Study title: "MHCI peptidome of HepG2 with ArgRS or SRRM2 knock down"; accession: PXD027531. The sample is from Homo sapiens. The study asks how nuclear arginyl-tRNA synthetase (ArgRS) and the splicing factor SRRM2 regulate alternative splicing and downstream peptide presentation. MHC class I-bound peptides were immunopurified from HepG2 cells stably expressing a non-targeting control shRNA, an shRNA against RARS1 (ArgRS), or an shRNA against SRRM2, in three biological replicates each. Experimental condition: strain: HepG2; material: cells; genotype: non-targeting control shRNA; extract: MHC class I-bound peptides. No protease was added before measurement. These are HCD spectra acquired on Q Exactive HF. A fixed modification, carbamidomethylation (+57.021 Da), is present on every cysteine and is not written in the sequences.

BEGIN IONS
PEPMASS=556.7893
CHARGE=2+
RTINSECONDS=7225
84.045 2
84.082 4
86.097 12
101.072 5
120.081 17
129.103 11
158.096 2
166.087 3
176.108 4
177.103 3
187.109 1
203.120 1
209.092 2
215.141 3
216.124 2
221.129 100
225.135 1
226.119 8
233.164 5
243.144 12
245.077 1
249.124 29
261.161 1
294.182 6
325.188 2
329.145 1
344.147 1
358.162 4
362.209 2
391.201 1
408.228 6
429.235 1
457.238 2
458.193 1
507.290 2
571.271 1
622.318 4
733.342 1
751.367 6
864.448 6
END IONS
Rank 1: TFIEDVNKF
Estimated confidence: 0.99
PTMs: none
Elemental formula: C52H77N11O16
Theoretical neutral mass: 1111.5550 Da
Precursor error: +8.1 ppm
Matched intensity: 83%
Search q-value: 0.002
Species: Homo sapiens
Fragment annotation:
m/z 84.045: imm. E-18
m/z 84.082: imm. K-17
m/z 86.097: imm. L/I
m/z 120.081: imm. F
m/z 166.087: y1
m/z 221.129: a2
m/z 233.164: int(FI-28)
m/z 243.144: int(NK)
m/z 245.077: int(ED)
m/z 249.124: b2
m/z 261.161: int(FI)
m/z 294.182: y2
m/z 329.145: int(DVN)
m/z 344.147: int(EDV)
m/z 358.162: int(IED)
m/z 362.209: b3
m/z 391.201: y3-17
m/z 408.228: y3
m/z 457.238: int(DVNK)
m/z 458.193: int(EDVN)
m/z 507.290: y4
m/z 622.318: y5
m/z 751.367: y6
m/z 864.448: y7